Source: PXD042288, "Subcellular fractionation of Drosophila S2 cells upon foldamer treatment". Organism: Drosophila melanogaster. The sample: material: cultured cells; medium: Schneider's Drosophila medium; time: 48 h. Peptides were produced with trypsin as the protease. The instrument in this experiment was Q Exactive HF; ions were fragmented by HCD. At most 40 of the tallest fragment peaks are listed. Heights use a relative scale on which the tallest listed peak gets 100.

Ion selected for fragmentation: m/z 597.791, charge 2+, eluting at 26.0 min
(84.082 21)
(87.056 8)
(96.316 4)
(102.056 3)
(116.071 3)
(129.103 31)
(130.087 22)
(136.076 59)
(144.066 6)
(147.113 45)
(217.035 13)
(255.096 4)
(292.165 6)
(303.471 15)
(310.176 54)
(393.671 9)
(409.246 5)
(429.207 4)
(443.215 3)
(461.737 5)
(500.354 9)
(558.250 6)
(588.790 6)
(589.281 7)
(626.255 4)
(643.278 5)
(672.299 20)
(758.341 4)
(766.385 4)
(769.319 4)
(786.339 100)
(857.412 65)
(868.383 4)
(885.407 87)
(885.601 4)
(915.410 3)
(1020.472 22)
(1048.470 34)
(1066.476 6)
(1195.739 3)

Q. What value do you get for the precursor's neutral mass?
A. First m/z − 1.00728, then × 2: 1193.567 Da.

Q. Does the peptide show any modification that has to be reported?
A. Yes. On the peptide: acetylation on the N-terminus.

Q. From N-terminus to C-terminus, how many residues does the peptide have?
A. Residue count: 9.

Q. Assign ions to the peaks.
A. Imm-K-17 (84.082), Imm-N (87.056), Imm-E (102.056), a_1 (116.071), y_1-18 (129.103), y_1-17 (130.087), Imm-Y (136.076), b_1 (144.066), y_1 (147.113), b_2-18 (255.096), y_2-18 (292.165), y_2 (310.176), b_6^2 (393.671), y_3 (409.246), b_3 (429.207), b_7^2 (443.215), y_7^2 (461.737), b_4 (558.250), p-18^2 (588.790), p-17^2 (589.281), b_5 (672.299), a_6 (758.341), y_6 (766.385), b_6-17 (769.319), b_6 (786.339), a_7 (857.412), b_7-17 (868.383), b_7 (885.407), a_8 (1020.472), b_8 (1048.470)

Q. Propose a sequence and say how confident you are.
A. (+42.01)-TERENNVYK, 99%

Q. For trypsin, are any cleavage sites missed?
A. Total missed: 1 (after R3).

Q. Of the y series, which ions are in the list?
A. y1, y2, y3, y6 and y7.

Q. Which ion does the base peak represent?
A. The peak at m/z 786.339 comes from b_6, that is, the first 6 residues (TERENN), charge 1+.

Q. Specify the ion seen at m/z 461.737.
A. What appears at m/z 461.737 is y_7^2, namely the last 7 residues (RENNVYK), charge 2+.